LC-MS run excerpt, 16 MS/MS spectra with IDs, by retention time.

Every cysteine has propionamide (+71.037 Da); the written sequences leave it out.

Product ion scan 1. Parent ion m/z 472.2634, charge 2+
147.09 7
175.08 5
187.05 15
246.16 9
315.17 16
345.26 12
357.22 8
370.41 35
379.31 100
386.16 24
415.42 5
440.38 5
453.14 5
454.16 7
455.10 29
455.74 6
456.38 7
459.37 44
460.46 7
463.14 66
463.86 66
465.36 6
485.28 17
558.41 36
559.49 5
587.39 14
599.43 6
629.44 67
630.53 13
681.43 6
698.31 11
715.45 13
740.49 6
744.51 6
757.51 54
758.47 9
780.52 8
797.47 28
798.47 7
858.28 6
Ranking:
1) GEQAVNVVK (99%)
Calculated mass: 942.5134 Da; Error: -1.3 ppm; Backbone bonds with an ion: 7 of 8; Observed mass: 942.512 Da; Order not fixed by the main ion series: G1-E2
Annotation:
147.09 7 y1
175.08 5 unknown
187.05 15 b2
246.16 9 y2
315.17 16 b3
345.26 12 y3
357.22 8 unknown
370.41 35 unknown
379.31 100 y7^2
386.16 24 b4
415.42 5 unknown
440.38 5 unknown
453.14 5 unknown
454.16 7 unknown
455.10 29 unknown
455.74 6 unknown
456.38 7 unknown
459.37 44 y4
460.46 7 y4+i
463.14 66 prec-H2O^2
463.86 66 unknown
465.36 6 unknown
485.28 17 b5
558.41 36 y5
559.49 5 y5+i
587.39 14 unknown
599.43 6 b6
629.44 67 y6
630.53 13 y6+i
681.43 6 b7-NH3
698.31 11 b7
715.45 13 unknown
740.49 6 y7-NH3
744.51 6 unknown
757.51 54 y7
758.47 9 y7+i
780.52 8 b8-NH3
797.47 28 b8
798.47 7 b8+i
858.28 6 unknown

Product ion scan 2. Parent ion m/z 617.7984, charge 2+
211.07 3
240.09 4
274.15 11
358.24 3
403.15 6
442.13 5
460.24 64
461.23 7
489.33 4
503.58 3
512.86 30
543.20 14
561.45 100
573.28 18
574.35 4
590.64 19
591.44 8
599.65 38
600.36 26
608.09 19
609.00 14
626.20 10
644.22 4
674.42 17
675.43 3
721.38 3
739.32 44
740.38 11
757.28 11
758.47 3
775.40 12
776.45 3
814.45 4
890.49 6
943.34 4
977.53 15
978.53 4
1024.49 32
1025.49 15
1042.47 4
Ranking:
1) EQSDTTIGEVR (99%)
Calculated mass: 1233.5837 Da; Error: -1.2 ppm; Backbone bonds with an ion: 6 of 10; Observed mass: 1233.582 Da; Order not fixed by the main ion series: E1-Q2, D4-T5, I7-G8, V10-R11
Annotation:
211.07 3 unknown
240.09 4 b2-H2O
274.15 11 y2
358.24 3 unknown
403.15 6 y3
442.13 5 unknown
460.24 64 y4 or b4
461.23 7 unknown
489.33 4 y9^2
503.58 3 unknown
512.86 30 unknown
543.20 14 b5-H2O
561.45 100 b5
573.28 18 y5
574.35 4 y5+i
590.64 19 unknown
591.44 8 unknown
599.65 38 unknown
600.36 26 unknown
608.09 19 unknown
609.00 14 unknown
626.20 10 unknown
644.22 4 b6-H2O
674.42 17 y6
675.43 3 y6+i
721.38 3 unknown
739.32 44 unknown
740.38 11 unknown
757.28 11 b7-H2O
758.47 3 unknown
775.40 12 b7 or y7
776.45 3 unknown
814.45 4 b8-H2O
890.49 6 y8
943.34 4 b9-H2O
977.53 15 y9
978.53 4 y9+i
1024.49 32 unknown
1025.49 15 unknown
1042.47 4 b10-H2O

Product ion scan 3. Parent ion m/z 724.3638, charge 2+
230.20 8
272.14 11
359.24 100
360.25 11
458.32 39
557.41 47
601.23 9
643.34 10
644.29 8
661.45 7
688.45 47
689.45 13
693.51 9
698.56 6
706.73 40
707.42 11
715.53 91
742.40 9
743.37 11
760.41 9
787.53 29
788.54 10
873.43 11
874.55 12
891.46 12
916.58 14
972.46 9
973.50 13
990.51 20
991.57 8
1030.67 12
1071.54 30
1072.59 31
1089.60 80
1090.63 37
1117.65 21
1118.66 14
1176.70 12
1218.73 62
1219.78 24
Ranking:
1) TQTSNEVMVVSPR (99%)
Calculated mass: 1446.7137 Da; Error: -0.4 ppm; Backbone bonds with an ion: 10 of 12; Observed mass: 1446.713 Da; Order not fixed by the main ion series: T1-Q2, P12-R13
Annotation:
230.20 8 b2
272.14 11 y2
359.24 100 y3
360.25 11 y3+i
458.32 39 y4
557.41 47 y5
601.23 9 unknown
643.34 10 b6-H2O
644.29 8 unknown
661.45 7 b6
688.45 47 y6
689.45 13 y6+i
693.51 9 unknown
698.56 6 unknown
706.73 40 unknown
707.42 11 unknown
715.53 91 prec-H2O^2
742.40 9 b7-H2O
743.37 11 b7-NH3
760.41 9 b7
787.53 29 y7
788.54 10 y7+i
873.43 11 b8-H2O
874.55 12 unknown
891.46 12 b8
916.58 14 y8
972.46 9 b9-H2O
973.50 13 b9-NH3
990.51 20 b9
991.57 8 b9+i
1030.67 12 y9
1071.54 30 b10-H2O
1072.59 31 b10-NH3
1089.60 80 b10
1090.63 37 b10+i
1117.65 21 y10
1118.66 14 y10+i
1176.70 12 b11
1218.73 62 y11
1219.78 24 y11+i

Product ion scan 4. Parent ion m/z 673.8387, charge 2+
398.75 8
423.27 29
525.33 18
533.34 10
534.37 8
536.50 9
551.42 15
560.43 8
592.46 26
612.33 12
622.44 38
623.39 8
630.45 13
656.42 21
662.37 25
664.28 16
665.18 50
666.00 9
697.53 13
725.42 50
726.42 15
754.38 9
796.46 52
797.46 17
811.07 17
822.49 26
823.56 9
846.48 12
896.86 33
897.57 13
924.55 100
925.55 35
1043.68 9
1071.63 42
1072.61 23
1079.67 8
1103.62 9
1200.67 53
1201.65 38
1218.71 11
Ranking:
1) [-17.0265]-QRQESIAQFEK (99%)
Calculated mass: 1345.6626 Da; Error: +0.2 ppm; Backbone bonds with an ion: 8 of 10; Observed mass: 1345.663 Da; Order not fixed by the main ion series: Q1-R2, Q3-E4
Annotation:
398.75 8 b7^2
423.27 29 y3
525.33 18 b4
533.34 10 y4-H2O
534.37 8 unknown
536.50 9 b9^2
551.42 15 y4
560.43 8 unknown
592.46 26 unknown
612.33 12 b5
622.44 38 y5
623.39 8 y5+i
630.45 13 unknown
656.42 21 unknown
662.37 25 unknown
664.28 16 unknown
665.18 50 prec-H2O^2
666.00 9 unknown
697.53 13 unknown
725.42 50 b6
726.42 15 b6+i
754.38 9 unknown
796.46 52 b7
797.46 17 b7+i
811.07 17 unknown
822.49 26 y7
823.56 9 y7+i
846.48 12 unknown
896.86 33 unknown
897.57 13 unknown
924.55 100 b8
925.55 35 b8+i
1043.68 9 unknown
1071.63 42 b9
1072.61 23 b9+i
1079.67 8 y9
1103.62 9 unknown
1200.67 53 b10
1201.65 38 b10+i
1218.71 11 y10-NH3

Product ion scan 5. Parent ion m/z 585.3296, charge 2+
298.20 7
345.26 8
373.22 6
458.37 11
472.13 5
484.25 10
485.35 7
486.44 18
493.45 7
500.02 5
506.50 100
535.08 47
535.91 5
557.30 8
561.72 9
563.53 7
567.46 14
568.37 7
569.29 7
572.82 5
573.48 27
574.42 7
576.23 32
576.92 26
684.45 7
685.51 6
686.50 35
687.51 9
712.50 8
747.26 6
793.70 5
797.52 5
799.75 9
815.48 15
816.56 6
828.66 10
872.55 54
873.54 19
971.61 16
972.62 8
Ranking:
1) TPVGEIDIVAR (99%)
Calculated mass: 1168.6452 Da; Error: -0.5 ppm; Backbone bonds with an ion: 8 of 10; Observed mass: 1168.645 Da; Order not fixed by the main ion series: V9-R11
Annotation:
298.20 7 b3
345.26 8 y3
373.22 6 unknown
458.37 11 y4
472.13 5 unknown
484.25 10 b5
485.35 7 unknown
486.44 18 y9^2
493.45 7 unknown
500.02 5 unknown
506.50 100 unknown
535.08 47 y10^2
535.91 5 unknown
557.30 8 unknown
561.72 9 unknown
563.53 7 unknown
567.46 14 unknown
568.37 7 unknown
569.29 7 unknown
572.82 5 unknown
573.48 27 y5
574.42 7 y5+i
576.23 32 prec-H2O^2
576.92 26 unknown
684.45 7 a7
685.51 6 unknown
686.50 35 y6
687.51 9 y6+i
712.50 8 b7
747.26 6 unknown
793.70 5 unknown
797.52 5 unknown
799.75 9 unknown
815.48 15 y7
816.56 6 y7+i
828.66 10 unknown
872.55 54 y8
873.54 19 y8+i
971.61 16 y9
972.62 8 y9+i

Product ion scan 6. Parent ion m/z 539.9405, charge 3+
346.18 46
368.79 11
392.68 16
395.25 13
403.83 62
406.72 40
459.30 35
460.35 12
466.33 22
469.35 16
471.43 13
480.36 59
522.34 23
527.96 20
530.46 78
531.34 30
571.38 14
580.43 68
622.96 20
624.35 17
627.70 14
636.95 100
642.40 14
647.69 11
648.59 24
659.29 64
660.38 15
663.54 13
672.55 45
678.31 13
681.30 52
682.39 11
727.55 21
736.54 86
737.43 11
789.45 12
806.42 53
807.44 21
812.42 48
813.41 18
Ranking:
1) THSGVAAGMFEALAQK (99%)
Calculated mass: 1616.7981 Da; Error: +1.0 ppm; Backbone bonds with an ion: 9 of 15; Observed mass: 1616.800 Da; Order not fixed by the main ion series: T1-A7
Annotation:
346.18 46 y3
368.79 11 unknown
392.68 16 unknown
395.25 13 unknown
403.83 62 y7^2
406.72 40 b9^2
459.30 35 y4
460.35 12 y4+i
466.33 22 unknown
469.35 16 y8^2
471.43 13 b10-H2O^2
480.36 59 b10^2
522.34 23 unknown
527.96 20 unknown
530.46 78 y5
531.34 30 y5+i
571.38 14 b12-H2O^2
580.43 68 b12^2
622.96 20 unknown
624.35 17 b7
627.70 14 unknown
636.95 100 b13^2
642.40 14 unknown
647.69 11 unknown
648.59 24 unknown
659.29 64 y6
660.38 15 y6+i
663.54 13 b14-H2O^2
672.55 45 b14^2
678.31 13 unknown
681.30 52 b8
682.39 11 b8+i
727.55 21 unknown
736.54 86 b15^2
737.43 11 unknown
789.45 12 y7-NH3
806.42 53 y7
807.44 21 y7+i
812.42 48 b9
813.41 18 b9+i

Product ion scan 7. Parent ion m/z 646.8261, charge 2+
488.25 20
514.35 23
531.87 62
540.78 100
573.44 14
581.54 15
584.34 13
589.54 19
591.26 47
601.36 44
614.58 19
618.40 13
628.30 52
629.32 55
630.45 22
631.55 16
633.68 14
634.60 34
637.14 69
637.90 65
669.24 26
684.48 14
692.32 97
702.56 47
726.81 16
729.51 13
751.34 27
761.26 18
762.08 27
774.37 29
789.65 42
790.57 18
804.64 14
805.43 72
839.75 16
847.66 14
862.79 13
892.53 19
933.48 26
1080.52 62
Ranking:
1) IVFQLTDDEGR (99%)
Calculated mass: 1291.6408 Da; Error: -2.5 ppm; Backbone bonds with an ion: 5 of 10; Observed mass: 1291.638 Da; Order not fixed by the main ion series: I1-V2, D7-R11
Annotation:
488.25 20 b4
514.35 23 unknown
531.87 62 unknown
540.78 100 y9^2
573.44 14 a5
581.54 15 unknown
584.34 13 b5-NH3
589.54 19 unknown
591.26 47 y5
601.36 44 b5
614.58 19 unknown
618.40 13 unknown
628.30 52 unknown
629.32 55 unknown
630.45 22 unknown
631.55 16 unknown
633.68 14 unknown
634.60 34 unknown
637.14 69 unknown
637.90 65 unknown
669.24 26 unknown
684.48 14 b6-H2O
692.32 97 y6
702.56 47 b6
726.81 16 unknown
729.51 13 unknown
751.34 27 unknown
761.26 18 unknown
762.08 27 unknown
774.37 29 unknown
789.65 42 unknown
790.57 18 unknown
804.64 14 unknown
805.43 72 y7
839.75 16 unknown
847.66 14 unknown
862.79 13 unknown
892.53 19 unknown
933.48 26 y8
1080.52 62 y9

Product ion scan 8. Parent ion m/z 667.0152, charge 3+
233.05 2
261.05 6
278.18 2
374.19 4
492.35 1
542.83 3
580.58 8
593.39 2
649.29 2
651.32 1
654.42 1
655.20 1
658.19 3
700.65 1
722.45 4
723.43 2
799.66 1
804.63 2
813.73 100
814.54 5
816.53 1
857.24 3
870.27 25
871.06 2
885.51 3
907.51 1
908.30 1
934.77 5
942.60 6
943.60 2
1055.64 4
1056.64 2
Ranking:
1) MEIPEGSNLVLGQSHFIK (90%)
Calculated mass: 1998.0244 Da; Error: -0.3 ppm; Backbone bonds with an ion: 3 of 17; Observed mass: 1998.024 Da; Order not fixed by the main ion series: P4-K18
Annotation:
233.05 2 unknown
261.05 6 b2
278.18 2 unknown
374.19 4 b3
492.35 1 unknown
542.83 3 y15^3
580.58 8 y16^3
593.39 2 unknown
649.29 2 unknown
651.32 1 unknown
654.42 1 unknown
655.20 1 unknown
658.19 3 unknown
700.65 1 unknown
722.45 4 unknown
723.43 2 unknown
799.66 1 unknown
804.63 2 unknown
813.73 100 y15^2
814.54 5 unknown
816.53 1 unknown
857.24 3 unknown
870.27 25 y16^2 or b16^2
871.06 2 unknown
885.51 3 unknown
907.51 1 unknown
908.30 1 unknown
934.77 5 y17^2
942.60 6 unknown
943.60 2 unknown
1055.64 4 unknown
1056.64 2 unknown

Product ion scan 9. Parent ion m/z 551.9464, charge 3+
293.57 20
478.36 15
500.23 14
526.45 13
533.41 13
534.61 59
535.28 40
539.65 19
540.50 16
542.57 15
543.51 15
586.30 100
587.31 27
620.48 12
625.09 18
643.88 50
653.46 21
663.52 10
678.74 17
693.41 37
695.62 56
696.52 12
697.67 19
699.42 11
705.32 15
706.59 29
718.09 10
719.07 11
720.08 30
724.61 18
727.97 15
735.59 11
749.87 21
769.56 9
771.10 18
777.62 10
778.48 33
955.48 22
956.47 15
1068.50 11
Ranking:
1) SGNFTSTFLLPQDAR (90%)
Calculated mass: 1652.8158 Da; Error: +0.9 ppm; Backbone bonds with an ion: 4 of 14; Observed mass: 1652.817 Da; Order not fixed by the main ion series: S1-F4, T5-L9, P11-D13, A14-R15
Annotation:
293.57 20 unknown
478.36 15 b9^2
500.23 14 unknown
526.45 13 unknown
533.41 13 unknown
534.61 59 b10^2
535.28 40 unknown
539.65 19 unknown
540.50 16 unknown
542.57 15 unknown
543.51 15 unknown
586.30 100 y5
587.31 27 y5+i
620.48 12 unknown
625.09 18 y11^2
643.88 50 unknown
653.46 21 unknown
663.52 10 unknown
678.74 17 unknown
693.41 37 unknown
695.62 56 unknown
696.52 12 unknown
697.67 19 unknown
699.42 11 y6
705.32 15 b13^2
706.59 29 unknown
718.09 10 unknown
719.07 11 unknown
720.08 30 unknown
724.61 18 unknown
727.97 15 unknown
735.59 11 unknown
749.87 21 unknown
769.56 9 unknown
771.10 18 unknown
777.62 10 unknown
778.48 33 unknown
955.48 22 b9
956.47 15 b9+i
1068.50 11 b10

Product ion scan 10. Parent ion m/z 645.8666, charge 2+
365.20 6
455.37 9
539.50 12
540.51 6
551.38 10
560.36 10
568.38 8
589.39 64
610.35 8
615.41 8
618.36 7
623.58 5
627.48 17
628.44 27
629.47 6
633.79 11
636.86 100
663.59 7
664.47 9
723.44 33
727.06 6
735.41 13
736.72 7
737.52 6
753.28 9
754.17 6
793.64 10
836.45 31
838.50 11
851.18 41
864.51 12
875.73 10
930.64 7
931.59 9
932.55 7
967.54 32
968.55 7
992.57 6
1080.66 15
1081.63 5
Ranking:
1) IPIMLYNIASR (99%)
Calculated mass: 1289.7166 Da; Error: +1.6 ppm; Backbone bonds with an ion: 6 of 10; Observed mass: 1289.719 Da; Order not fixed by the main ion series: N7-R11
Annotation:
365.20 6 unknown
455.37 9 b4
539.50 12 unknown
540.51 6 unknown
551.38 10 unknown
560.36 10 y5
568.38 8 b5
589.39 64 y10^2
610.35 8 unknown
615.41 8 unknown
618.36 7 unknown
623.58 5 unknown
627.48 17 unknown
628.44 27 unknown
629.47 6 unknown
633.79 11 unknown
636.86 100 prec-H2O^2
663.59 7 unknown
664.47 9 unknown
723.44 33 y6
727.06 6 unknown
735.41 13 unknown
736.72 7 unknown
737.52 6 unknown
753.28 9 unknown
754.17 6 unknown
793.64 10 unknown
836.45 31 y7
838.50 11 unknown
851.18 41 unknown
864.51 12 unknown
875.73 10 unknown
930.64 7 a8
931.59 9 unknown
932.55 7 unknown
967.54 32 y8
968.55 7 y8+i
992.57 6 unknown
1080.66 15 y9
1081.63 5 y9+i

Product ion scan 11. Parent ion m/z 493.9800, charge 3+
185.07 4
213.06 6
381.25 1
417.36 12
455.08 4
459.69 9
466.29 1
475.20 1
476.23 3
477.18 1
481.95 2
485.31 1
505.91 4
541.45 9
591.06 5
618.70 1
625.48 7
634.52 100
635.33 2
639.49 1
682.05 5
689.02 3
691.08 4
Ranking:
1) VLSVAPLLAEAIKR (90%)
Calculated mass: 1478.9184 Da; Error: -0.2 ppm; Backbone bonds with an ion: 5 of 13; Observed mass: 1478.918 Da; Order not fixed by the main ion series: P6-R14
Annotation:
185.07 4 a2
213.06 6 b2
381.25 1 unknown
417.36 12 y12-H2O^3
455.08 4 unknown
459.69 9 unknown
466.29 1 unknown
475.20 1 unknown
476.23 3 unknown
477.18 1 unknown
481.95 2 unknown
485.31 1 unknown
505.91 4 y9^2
541.45 9 y10^2
591.06 5 y11^2
618.70 1 unknown
625.48 7 y12-H2O^2
634.52 100 y12^2
635.33 2 unknown
639.49 1 unknown
682.05 5 y13-H2O^2
689.02 3 unknown
691.08 4 y13^2

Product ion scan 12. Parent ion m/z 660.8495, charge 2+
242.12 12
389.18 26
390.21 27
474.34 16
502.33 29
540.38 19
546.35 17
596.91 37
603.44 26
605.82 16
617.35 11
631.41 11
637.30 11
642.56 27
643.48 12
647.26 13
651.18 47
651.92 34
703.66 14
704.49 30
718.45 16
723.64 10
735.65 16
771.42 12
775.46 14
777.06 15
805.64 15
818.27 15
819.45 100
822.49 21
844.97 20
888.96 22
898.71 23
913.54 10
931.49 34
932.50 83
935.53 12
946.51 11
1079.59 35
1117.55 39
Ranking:
1) GALFIDTGGVWGK (99%)
Calculated mass: 1319.6874 Da; Error: -2.2 ppm; Backbone bonds with an ion: 9 of 12; Observed mass: 1319.684 Da; Order not fixed by the main ion series: G1-A2, G9-V10, G12-K13
Annotation:
242.12 12 b3
389.18 26 b4
390.21 27 y3
474.34 16 a5
502.33 29 b5
540.38 19 y10^2
546.35 17 y5
596.91 37 y11^2
603.44 26 y6
605.82 16 unknown
617.35 11 b6
631.41 11 unknown
637.30 11 unknown
642.56 27 unknown
643.48 12 unknown
647.26 13 unknown
651.18 47 unknown
651.92 34 prec-H2O^2
703.66 14 unknown
704.49 30 y7
718.45 16 b7
723.64 10 unknown
735.65 16 unknown
771.42 12 unknown
775.46 14 b8
777.06 15 unknown
805.64 15 unknown
818.27 15 unknown
819.45 100 y8
822.49 21 unknown
844.97 20 unknown
888.96 22 unknown
898.71 23 unknown
913.54 10 b10-H2O
931.49 34 b10
932.50 83 y9
935.53 12 unknown
946.51 11 unknown
1079.59 35 y10
1117.55 39 b11

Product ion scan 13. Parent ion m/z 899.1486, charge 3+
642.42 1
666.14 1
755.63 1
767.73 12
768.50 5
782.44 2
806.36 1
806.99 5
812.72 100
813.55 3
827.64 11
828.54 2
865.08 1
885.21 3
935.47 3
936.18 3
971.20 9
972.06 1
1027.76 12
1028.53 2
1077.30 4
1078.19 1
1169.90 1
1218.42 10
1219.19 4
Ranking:
1) LFPGQVIATDPGIENGEDVLIVDRK (90%)
Calculated mass: 2694.4228 Da; Error: +0.4 ppm; Backbone bonds with an ion: 7 of 24; Observed mass: 2694.424 Da; Order not fixed by the main ion series: L1-F2, P3-Q5, P11-K25
Annotation:
642.42 1 unknown
666.14 1 unknown
755.63 1 unknown
767.73 12 b15-H2O^2
768.50 5 unknown
782.44 2 unknown
806.36 1 unknown
806.99 5 unknown
812.72 100 y23^3
813.55 3 unknown
827.64 11 y15^2
828.54 2 unknown
865.08 1 unknown
885.21 3 y16^2
935.47 3 y17^2
936.18 3 unknown
971.20 9 y18^2
972.06 1 unknown
1027.76 12 y19^2
1028.53 2 unknown
1077.30 4 y20^2
1078.19 1 unknown
1169.90 1 unknown
1218.42 10 y23^2
1219.19 4 unknown

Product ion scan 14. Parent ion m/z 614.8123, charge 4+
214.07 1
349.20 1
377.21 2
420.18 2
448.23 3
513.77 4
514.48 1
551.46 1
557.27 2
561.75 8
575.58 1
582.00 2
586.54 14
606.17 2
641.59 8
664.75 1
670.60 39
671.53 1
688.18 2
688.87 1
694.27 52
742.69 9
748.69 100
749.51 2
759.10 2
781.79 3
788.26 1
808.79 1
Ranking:
1) GGVYASAQALADHAVQAAHGLSSFK (90%)
Calculated mass: 2455.2244 Da; Error: -1.8 ppm; Backbone bonds with an ion: 5 of 24; Observed mass: 2455.220 Da; Order not fixed by the main ion series: G1-V3, A7-L10, A11-K25
Annotation:
214.07 1 unknown
349.20 1 unknown
377.21 2 unknown
420.18 2 unknown
448.23 3 b5
513.77 4 y15^3
514.48 1 unknown
551.46 1 unknown
557.27 2 unknown
561.75 8 unknown
575.58 1 unknown
582.00 2 unknown
586.54 14 unknown
606.17 2 unknown
641.59 8 y19^3
664.75 1 unknown
670.60 39 y20^3
671.53 1 unknown
688.18 2 y21-H2O^3
688.87 1 unknown
694.27 52 y21^3
742.69 9 y22-H2O^3 or y22-NH3^3
748.69 100 y22^3
749.51 2 unknown
759.10 2 unknown
781.79 3 unknown
788.26 1 unknown
808.79 1 unknown

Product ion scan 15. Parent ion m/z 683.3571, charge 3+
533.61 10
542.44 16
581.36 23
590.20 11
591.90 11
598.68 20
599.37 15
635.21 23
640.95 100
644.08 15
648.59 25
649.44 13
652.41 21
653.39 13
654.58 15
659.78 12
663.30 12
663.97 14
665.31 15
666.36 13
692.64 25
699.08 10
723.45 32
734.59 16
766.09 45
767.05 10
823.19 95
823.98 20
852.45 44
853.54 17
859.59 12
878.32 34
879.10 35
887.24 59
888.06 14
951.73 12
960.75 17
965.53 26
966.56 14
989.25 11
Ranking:
1) AGFQNFPHALIEAAYTLGK (99%)
Calculated mass: 2047.0527 Da; Error: -1.6 ppm; Backbone bonds with an ion: 12 of 18; Observed mass: 2047.049 Da; Order not fixed by the main ion series: H8-L10, Y15-K19
Annotation:
533.61 10 unknown
542.44 16 b10^2
581.36 23 y5
590.20 11 unknown
591.90 11 unknown
598.68 20 unknown
599.37 15 unknown
635.21 23 unknown
640.95 100 y17^3
644.08 15 y12^2
648.59 25 unknown
649.44 13 unknown
652.41 21 y6
653.39 13 unknown
654.58 15 unknown
659.78 12 unknown
663.30 12 b12^2
663.97 14 unknown
665.31 15 b6
666.36 13 unknown
692.64 25 y13^2
699.08 10 b13^2
723.45 32 y7
734.59 16 b14^2
766.09 45 y14^2
767.05 10 unknown
823.19 95 y15^2
823.98 20 unknown
852.45 44 y8
853.54 17 y8+i
859.59 12 unknown
878.32 34 unknown
879.10 35 unknown
887.24 59 y16^2
888.06 14 unknown
951.73 12 b18^2 or y17-H2O^2
960.75 17 y17^2
965.53 26 y9
966.56 14 y9+i
989.25 11 y18^2

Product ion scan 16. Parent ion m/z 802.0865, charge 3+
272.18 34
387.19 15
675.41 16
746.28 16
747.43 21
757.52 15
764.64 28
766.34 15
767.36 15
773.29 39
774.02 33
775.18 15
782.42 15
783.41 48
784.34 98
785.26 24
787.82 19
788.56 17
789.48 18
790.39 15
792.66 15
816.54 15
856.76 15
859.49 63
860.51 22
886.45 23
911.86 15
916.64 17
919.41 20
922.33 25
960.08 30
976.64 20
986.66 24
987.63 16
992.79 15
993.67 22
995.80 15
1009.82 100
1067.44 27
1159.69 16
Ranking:
1) DAVEFLIAGATAVAVGTANFVDPR (99%)
Calculated mass: 2403.2434 Da; Error: -2.4 ppm; Backbone bonds with an ion: 14 of 23; Observed mass: 2403.238 Da; Order not fixed by the main ion series: D1-E4, A10-A12, V13-V15, T17-A18, P23-R24
Annotation:
272.18 34 y2
387.19 15 y3
675.41 16 b6
746.28 16 unknown
747.43 21 y6
757.52 15 unknown
764.64 28 y16-H2O^2
766.34 15 unknown
767.36 15 unknown
773.29 39 y16^2
774.02 33 unknown
775.18 15 unknown
782.42 15 unknown
783.41 48 unknown
784.34 98 unknown
785.26 24 unknown
787.82 19 unknown
788.56 17 b7
789.48 18 unknown
790.39 15 unknown
792.66 15 unknown
816.54 15 unknown
856.76 15 y18-H2O^2
859.49 63 b8
860.51 22 b8+i
886.45 23 b19^2
911.86 15 unknown
916.64 17 b9
919.41 20 y8
922.33 25 y19^2
960.08 30 b20^2
976.64 20 y9
986.66 24 y20-H2O^2
987.63 16 unknown
992.79 15 unknown
993.67 22 unknown
995.80 15 y20^2
1009.82 100 b21^2
1067.44 27 b22^2
1159.69 16 b12

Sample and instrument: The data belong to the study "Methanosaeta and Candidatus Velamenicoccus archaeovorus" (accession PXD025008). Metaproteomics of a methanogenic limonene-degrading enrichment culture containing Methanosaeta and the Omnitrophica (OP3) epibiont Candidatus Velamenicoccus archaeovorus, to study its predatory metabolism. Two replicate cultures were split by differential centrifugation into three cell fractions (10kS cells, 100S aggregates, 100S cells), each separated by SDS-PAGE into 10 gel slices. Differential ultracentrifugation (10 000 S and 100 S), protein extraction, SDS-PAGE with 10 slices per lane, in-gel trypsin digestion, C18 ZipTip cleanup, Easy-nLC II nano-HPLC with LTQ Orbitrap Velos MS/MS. The proteins underwent trypsin digestion. Mass spectrometer: LTQ Orbitrap Velos. Fragmentation method: CID. Expect fragment mass errors of up to 0.5 m/z.